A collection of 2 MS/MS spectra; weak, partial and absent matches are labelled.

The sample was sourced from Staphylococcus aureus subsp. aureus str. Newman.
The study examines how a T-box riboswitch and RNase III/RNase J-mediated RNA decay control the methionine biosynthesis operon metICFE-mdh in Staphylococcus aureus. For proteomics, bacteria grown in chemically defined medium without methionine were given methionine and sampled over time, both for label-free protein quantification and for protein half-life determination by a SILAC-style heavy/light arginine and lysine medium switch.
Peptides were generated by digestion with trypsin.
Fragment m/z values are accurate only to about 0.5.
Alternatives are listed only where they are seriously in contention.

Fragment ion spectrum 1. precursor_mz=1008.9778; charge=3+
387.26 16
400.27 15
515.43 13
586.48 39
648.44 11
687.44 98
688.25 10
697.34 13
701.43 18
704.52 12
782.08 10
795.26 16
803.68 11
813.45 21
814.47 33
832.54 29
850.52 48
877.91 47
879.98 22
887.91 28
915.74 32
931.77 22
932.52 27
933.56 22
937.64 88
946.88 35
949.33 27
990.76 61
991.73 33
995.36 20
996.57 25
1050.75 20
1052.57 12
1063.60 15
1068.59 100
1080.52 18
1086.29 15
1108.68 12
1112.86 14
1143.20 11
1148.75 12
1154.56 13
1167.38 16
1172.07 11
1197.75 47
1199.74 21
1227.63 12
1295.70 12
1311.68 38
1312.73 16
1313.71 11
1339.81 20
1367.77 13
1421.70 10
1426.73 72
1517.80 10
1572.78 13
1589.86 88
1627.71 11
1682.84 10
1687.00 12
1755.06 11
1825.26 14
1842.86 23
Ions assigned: -
Proposed sequence: unidentified

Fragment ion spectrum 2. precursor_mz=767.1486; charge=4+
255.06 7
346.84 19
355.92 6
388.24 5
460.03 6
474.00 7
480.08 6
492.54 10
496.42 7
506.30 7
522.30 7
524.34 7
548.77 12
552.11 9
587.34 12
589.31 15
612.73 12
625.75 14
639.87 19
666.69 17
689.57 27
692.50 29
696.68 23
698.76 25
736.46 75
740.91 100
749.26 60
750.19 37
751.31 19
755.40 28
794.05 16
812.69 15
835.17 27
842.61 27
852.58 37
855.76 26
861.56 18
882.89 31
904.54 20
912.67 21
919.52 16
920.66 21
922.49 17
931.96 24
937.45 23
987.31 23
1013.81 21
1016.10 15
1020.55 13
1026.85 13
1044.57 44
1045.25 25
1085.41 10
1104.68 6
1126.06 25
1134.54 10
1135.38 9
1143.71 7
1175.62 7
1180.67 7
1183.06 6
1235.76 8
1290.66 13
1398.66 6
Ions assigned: -
Proposed sequence: unassigned